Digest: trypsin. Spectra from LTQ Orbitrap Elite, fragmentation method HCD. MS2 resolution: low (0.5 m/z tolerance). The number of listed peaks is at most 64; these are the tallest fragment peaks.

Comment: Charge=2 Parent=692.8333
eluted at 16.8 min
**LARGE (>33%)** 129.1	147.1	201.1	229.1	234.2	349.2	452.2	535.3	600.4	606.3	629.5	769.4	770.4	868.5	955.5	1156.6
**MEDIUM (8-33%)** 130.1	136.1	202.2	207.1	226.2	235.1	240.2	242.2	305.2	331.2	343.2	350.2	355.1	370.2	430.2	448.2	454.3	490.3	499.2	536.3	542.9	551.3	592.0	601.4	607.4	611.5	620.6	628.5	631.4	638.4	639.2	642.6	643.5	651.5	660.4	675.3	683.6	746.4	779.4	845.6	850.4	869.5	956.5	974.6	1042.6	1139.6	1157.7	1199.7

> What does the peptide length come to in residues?
The peptide is 13 residues long.

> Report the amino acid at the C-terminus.
Lysine, written K.

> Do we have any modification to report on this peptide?
No, none.

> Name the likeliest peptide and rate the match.
VENSSVYASVDSK, probability 99%

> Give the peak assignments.
y1 147.1
y2 234.2
y3 349.2
y4 448.2
y5 535.3
y6 606.3
y7 769.4
y8 868.5
y9 955.5
y10 1042.6
y11 1156.6
y12^2 643.5
b2 229.1
b3 343.2
b4 430.2
b7 779.4
b8 850.4
y1-H2O 129.1
y3-H2O 331.2
b5-H2O 499.2
a2 201.1
imm. Y 136.1
y5 13C 536.3
y6 13C 607.4
y7 13C 770.4
y8 13C 869.5
y9 13C 956.5
y11 13C 1157.7

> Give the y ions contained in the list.
y1, y2, y3, y4, y5, y6, y7, y8, y9, y10, y11 and y12.